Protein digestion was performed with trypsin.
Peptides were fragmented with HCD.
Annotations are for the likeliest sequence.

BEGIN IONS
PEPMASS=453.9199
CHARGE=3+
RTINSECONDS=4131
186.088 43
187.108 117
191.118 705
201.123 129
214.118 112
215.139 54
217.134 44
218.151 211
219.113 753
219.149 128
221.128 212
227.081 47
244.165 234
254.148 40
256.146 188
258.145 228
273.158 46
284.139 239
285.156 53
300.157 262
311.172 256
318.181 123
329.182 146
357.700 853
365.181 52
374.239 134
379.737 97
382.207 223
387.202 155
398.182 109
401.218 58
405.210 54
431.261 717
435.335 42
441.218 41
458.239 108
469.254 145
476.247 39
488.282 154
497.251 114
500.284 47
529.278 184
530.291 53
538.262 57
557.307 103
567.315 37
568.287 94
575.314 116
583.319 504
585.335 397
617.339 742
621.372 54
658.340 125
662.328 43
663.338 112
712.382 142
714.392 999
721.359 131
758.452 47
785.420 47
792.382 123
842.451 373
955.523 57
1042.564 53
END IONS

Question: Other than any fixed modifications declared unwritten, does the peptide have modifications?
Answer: None.

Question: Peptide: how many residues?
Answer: Its length is 14 residues.

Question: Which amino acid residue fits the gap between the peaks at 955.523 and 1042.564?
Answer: They sit 87.041 apart, and that matches serine (S) (residue mass 87.032).

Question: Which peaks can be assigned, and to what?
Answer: [(218.151, "y2 +AK"), (374.239, "y4 +GV"), (431.261, "y5 +G"), (617.339, "y6 +W"), (714.392, "y7 +P"), (357.700, "y7(2+)"), (785.420, "y8 +A"), (842.451, "y9 +G"), (955.523, "y10 +L"), (1042.564, "y11 +S"), (219.113, "b2 +AF"), (318.181, "b3 +V"), (405.210, "b4 +S"), (575.314, "b6 +LG"), (201.123, "y2-NH3"), (387.202, "b4-H2O"), (500.284, "b5-H2O"), (557.307, "b6-H2O"), (191.118, "a2"), (187.108, "internal-VS"), (214.118, "internal-GGV"), (256.146, "internal-PW-CO"), (258.145, "internal-SLG"), (284.139, "internal-PW"), (285.156, "internal-GGVA"), (329.182, "internal-SLGA"), (398.182, "internal-PWGG"), (497.251, "internal-PWGGV"), (568.287, "internal-PWGGVA")]

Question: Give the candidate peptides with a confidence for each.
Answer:
1. AFVSLGAPWGGVAK | confident

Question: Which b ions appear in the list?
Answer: b2, b3, b4 and b6.

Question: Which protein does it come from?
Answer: Lysosomal phospholipase A and acyltransferase (PLA2G15, Q8NCC3), residues 222 to 235.

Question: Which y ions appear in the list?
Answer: y2, y4, y5, y6, y7, y8, y9, y10 and y11.

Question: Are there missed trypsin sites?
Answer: None.